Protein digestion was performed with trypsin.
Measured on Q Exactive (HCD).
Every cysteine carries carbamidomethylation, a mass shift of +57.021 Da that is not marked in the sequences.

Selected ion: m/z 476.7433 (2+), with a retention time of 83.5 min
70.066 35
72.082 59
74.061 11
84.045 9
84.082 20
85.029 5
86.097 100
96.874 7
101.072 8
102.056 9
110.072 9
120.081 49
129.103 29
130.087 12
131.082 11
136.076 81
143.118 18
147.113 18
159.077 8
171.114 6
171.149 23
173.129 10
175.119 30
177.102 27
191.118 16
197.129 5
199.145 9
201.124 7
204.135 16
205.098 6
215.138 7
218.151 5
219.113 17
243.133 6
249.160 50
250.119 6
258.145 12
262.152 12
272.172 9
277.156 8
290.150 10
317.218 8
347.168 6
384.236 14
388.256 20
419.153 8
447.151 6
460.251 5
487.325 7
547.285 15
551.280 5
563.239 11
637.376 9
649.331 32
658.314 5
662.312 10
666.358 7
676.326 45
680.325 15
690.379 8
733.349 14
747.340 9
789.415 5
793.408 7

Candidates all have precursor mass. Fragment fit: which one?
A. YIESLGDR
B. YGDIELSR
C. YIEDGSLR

A; YIESLGDR.

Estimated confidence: near certain
Peak labels: imm(E-H2O) = 84.05, imm(L/I) = 86.10, imm(E) = 102.06, imm(Y) = 136.08, y1 = 175.12, a2 = 249.16, int(SLG) = 258.15, b2 = 277.16, y2 = 290.15, y3 = 347.17, y4 = 460.25, y5 = 547.29, y6-H2O = 658.31, y6 = 676.33, y7 = 789.42